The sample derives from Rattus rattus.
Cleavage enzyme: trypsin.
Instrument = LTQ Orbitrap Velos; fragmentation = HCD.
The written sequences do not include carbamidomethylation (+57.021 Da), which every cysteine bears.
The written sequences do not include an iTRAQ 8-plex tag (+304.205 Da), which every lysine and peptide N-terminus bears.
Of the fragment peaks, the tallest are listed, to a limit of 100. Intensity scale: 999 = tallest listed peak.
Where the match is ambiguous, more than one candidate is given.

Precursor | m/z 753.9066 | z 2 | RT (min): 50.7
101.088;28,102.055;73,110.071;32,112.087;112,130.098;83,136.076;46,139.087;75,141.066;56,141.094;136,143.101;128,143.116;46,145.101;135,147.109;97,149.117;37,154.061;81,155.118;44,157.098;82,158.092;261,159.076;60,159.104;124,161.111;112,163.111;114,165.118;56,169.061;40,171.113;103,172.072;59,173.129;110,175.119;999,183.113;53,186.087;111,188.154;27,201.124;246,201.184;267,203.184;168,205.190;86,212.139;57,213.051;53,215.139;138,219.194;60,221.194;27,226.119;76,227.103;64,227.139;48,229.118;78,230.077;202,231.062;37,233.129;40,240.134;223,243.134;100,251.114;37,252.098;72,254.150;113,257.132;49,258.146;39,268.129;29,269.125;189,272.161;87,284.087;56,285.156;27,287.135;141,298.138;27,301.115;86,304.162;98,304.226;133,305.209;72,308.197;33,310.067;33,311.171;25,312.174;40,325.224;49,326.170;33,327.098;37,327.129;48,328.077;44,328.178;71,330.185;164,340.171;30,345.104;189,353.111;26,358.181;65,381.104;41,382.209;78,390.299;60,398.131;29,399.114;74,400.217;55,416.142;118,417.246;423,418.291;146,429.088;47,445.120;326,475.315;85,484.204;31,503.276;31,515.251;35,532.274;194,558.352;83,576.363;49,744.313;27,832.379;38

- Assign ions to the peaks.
  imm E (102.055); imm R-NH3 (112.087); y(1)-NH3 (158.092); y(1) (175.119); internal GTV-H2O (240.134); internal TVA-H2O (254.150); internal GTV (258.146); internal TVA (272.161); internal VAN (285.156); y(2)-NH3 (287.135); internal AND (301.115); y(2) (304.162); whole tag (305.209); internal NDD (345.104); a(1) (390.299); y(3)-NH3 (400.217); internal ANDD (416.142); y(3) (417.246); b(1) (418.291); b(2) (475.315); y(4)-NH3 (515.251); y(4) (532.274); b(3)-H2O (558.352); b(3) (576.363); y(6)-NH3 (744.313); y(7) (832.379)

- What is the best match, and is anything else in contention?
  IGTVANDDLER
Assignment confidence: 99%
Other candidates: none close

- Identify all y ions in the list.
  y1, y2, y3, y4 and y7.